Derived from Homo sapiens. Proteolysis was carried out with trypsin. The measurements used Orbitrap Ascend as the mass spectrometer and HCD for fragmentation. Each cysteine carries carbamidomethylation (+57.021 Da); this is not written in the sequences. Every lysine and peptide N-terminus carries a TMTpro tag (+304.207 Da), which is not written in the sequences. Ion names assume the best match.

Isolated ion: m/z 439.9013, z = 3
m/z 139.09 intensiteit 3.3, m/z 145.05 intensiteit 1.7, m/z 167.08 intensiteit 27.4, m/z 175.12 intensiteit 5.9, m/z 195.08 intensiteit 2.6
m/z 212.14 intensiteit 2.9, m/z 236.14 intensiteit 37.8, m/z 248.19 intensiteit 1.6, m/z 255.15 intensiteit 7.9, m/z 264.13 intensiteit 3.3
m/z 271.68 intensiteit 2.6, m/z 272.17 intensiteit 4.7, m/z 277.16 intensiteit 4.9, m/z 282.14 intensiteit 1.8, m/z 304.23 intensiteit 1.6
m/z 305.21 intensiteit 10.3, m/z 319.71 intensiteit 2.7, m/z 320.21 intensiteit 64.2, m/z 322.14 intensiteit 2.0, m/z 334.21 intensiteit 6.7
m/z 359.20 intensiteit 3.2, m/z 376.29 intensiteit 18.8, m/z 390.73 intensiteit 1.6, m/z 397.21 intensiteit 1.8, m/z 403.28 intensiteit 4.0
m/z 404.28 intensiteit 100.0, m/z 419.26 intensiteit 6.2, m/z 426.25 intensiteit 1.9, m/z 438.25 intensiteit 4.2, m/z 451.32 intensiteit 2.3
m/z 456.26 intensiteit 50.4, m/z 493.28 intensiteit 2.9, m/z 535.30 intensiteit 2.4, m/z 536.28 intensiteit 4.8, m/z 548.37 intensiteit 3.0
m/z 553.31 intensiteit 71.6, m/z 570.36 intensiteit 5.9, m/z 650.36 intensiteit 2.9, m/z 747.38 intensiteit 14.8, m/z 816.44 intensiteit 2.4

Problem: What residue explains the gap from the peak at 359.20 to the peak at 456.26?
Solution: The spacing comes out at 97.06. That corresponds to proline (P), residue mass 97.05.

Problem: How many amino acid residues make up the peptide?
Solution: The peptide has 9 residues.

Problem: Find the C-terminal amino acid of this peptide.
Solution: It is arginine (R).

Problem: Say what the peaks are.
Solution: 175.12 = y1, 272.17 = y2, 359.20 = y3, 456.26 = y4, 553.31 = y5, 277.16 = y5++, 650.36 = y6, 404.28 = b1, 255.15 = y2-NH3, 438.25 = y4-H2O, 535.30 = y5-H2O, 536.28 = y5-NH3, 816.44 = y8-H3PO4, 570.36 = b3-H3PO4, 747.38 = b4-H2O, 376.29 = a1, 264.13 = int(PPS-H2O), 282.14 = int(PPS), 305.21 = tag ion

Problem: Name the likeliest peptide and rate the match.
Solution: {"VPS[+79.9663]PPPSPR": "99%"}